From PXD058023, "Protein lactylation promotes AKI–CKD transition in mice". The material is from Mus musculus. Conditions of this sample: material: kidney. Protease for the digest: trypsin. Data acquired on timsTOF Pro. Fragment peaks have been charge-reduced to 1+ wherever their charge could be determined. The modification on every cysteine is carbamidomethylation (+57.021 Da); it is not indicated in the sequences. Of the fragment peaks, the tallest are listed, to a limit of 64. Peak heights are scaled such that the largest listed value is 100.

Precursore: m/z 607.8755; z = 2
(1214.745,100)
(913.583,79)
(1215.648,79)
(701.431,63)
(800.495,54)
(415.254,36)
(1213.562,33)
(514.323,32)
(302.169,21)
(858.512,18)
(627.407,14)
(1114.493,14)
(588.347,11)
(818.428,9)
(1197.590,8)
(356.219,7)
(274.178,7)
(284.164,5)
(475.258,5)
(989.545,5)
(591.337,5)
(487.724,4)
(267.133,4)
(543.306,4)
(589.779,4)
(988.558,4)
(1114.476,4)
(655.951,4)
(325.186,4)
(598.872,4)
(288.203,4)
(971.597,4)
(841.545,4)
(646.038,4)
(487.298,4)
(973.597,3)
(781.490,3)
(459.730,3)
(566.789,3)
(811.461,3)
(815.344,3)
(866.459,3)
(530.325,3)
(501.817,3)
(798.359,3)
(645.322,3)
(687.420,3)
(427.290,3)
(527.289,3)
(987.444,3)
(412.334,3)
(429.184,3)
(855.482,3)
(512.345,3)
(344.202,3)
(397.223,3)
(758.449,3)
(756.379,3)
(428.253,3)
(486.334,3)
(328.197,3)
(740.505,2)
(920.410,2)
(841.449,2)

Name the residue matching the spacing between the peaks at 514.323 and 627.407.
With a residue mass of 113.084, leucine or isoleucine (L/I) matches the gap of 113.084.

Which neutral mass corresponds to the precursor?
1213.736 Da = 2 × (m/z − 1.00728).

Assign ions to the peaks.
{"475.258": "y5", "588.347": "y6 +I", "701.431": "y7 +I", "800.495": "y8 +V", "913.583": "y9 +L", "302.169": "b2 +SK(+86.04)", "415.254": "b3 +L", "514.323": "b4 +V", "627.407": "b5 +I", "841.545": "b7 +IT", "284.164": "b2-H2O", "274.178": "a2", "598.872": "parent-H2O(2+)", "1214.745": "parent", "427.290": "int. K(+86.04)LV"}

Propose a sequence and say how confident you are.
SK(+86.04)LVIITAGAR
Probability correct: 0.90

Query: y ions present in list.
y5, y6, y7, y8 and y9.